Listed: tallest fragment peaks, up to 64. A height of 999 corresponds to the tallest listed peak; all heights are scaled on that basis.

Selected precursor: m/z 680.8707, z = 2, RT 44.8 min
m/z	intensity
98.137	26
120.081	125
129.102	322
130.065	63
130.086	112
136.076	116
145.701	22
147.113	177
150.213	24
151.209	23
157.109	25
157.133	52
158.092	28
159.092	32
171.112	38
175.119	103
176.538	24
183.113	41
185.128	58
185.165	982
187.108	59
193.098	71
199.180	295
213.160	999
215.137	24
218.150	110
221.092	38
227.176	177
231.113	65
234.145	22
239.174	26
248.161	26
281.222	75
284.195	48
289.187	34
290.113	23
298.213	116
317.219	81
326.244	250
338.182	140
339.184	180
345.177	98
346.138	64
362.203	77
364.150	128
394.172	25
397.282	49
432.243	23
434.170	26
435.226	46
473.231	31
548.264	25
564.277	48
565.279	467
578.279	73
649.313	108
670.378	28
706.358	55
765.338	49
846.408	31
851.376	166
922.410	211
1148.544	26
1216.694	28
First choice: LVLLASDASENTK (confidence 99%)
Molecular formula: C58H101N15O22 | Precursor error: +1.7 ppm | Matched intensity: 61% | Protein: Ribosomal L7Ae/L30e/S12e/Gadd45 family protein (BG04_1069, A0A0B6AXA5) | Species: Priestia megaterium | Order not shown by the fragments: L1-V2, S6-D7, S9-E10
Assignments:
y1-H2O+: 129.102
y1-NH3+: 130.086
y1+: 147.113
internal LA-CO: 157.133
internal LA: 185.128
a2+: 185.165
internal LL-CO: 199.180
b2+: 213.160
internal LL: 227.176
y2+: 248.161
internal LLA: 298.213
b3+: 326.244
y3-NH3+: 345.177
y3+: 362.203
internal VLLA: 397.282
y4-H2O+: 473.231
y5+: 578.279
y6+: 649.313
y8+: 851.376
y9+: 922.410

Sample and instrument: Species of origin: Priestia megaterium NBRC 15308 = ATCC 14581. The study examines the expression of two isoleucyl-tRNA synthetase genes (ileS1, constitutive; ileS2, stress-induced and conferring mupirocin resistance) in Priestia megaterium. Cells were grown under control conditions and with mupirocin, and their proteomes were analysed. Digestion: trypsin. For these measurements the instrument was Q Exactive.